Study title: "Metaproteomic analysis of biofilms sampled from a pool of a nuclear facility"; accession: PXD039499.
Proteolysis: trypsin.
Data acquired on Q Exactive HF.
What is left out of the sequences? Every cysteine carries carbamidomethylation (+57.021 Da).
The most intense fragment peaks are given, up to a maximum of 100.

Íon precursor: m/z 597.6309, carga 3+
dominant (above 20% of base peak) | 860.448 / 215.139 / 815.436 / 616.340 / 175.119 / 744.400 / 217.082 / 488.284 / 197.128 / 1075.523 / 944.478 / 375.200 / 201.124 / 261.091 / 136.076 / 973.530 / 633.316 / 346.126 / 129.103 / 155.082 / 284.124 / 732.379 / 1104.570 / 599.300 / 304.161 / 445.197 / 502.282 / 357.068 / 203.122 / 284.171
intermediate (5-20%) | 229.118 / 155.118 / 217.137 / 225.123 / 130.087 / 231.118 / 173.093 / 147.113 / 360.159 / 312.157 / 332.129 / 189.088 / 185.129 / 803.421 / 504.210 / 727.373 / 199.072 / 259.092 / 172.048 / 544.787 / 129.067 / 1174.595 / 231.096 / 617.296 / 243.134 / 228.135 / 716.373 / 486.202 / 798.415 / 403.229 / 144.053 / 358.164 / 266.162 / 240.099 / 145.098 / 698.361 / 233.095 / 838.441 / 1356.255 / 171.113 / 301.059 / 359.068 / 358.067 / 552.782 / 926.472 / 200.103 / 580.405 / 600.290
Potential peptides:
1) ATEMALVMEAQQLAER (prob. 99%)
Modifications: none
Chemical formula: C74H127N21O26S2
Calculated mass: 1789.8703 Da
Explained intensity: 37%
Bond coverage: 12 of 15
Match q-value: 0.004
Neutral mass: 1789.871 Da
Order not fixed by the main ion series: A1-T2, E3-A5
Peak identities: 175.119 y1 | 304.161 y2 | 375.200 y3 | 488.284 y4 | 616.340 y5 | 744.400 y6 | 815.436 y7 | 944.478 y8 | 1075.523 y9 | 1174.595 y10 | 173.093 b2 | 504.210 b5 | 617.296 b6 | 716.373 b7 | 727.373 y6-NH3 | 798.415 y7-NH3 | 926.472 y8-H2O | 155.082 b2-H2O | 284.124 b3-H2O | 486.202 b5-H2O | 698.361 b7-H2O | 145.098 a2 | 332.129 int(EMA) | 360.159 int(VME)